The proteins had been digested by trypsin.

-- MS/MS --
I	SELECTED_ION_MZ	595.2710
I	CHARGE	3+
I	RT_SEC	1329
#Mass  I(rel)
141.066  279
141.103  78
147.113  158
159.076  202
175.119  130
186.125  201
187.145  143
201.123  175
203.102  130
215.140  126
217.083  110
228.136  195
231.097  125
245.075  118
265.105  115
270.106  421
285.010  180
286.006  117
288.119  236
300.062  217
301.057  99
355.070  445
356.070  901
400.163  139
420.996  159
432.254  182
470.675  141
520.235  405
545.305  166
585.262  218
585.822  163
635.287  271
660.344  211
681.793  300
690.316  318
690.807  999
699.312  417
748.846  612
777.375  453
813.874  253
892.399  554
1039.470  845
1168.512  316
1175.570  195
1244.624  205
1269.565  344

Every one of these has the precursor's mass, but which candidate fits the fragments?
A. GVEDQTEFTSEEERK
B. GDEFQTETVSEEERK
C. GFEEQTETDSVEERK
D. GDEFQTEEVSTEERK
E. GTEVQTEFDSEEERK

Choice E, GTEVQTEFDSEEERK. Matched b and y fragment ions: 3 for A, 3 for B, 2 for C, 2 for D and 13 for E.

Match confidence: high, 99%
Peak labels:
ion	m/z
b2-H2O	141.066
y1	147.113
b2	159.076
TE-CO internal	203.102
SE internal	217.083
VQ internal	228.136
TE internal	231.097
b3-H2O	270.106
b3	288.119
y3	432.254
y8²⁺	520.235
y10²⁺	635.287
y11-NH3²⁺	690.807
y11²⁺	699.312
y12²⁺	748.846
y6	777.375
b8	892.399
y8	1039.470
y9	1168.512
y10	1269.565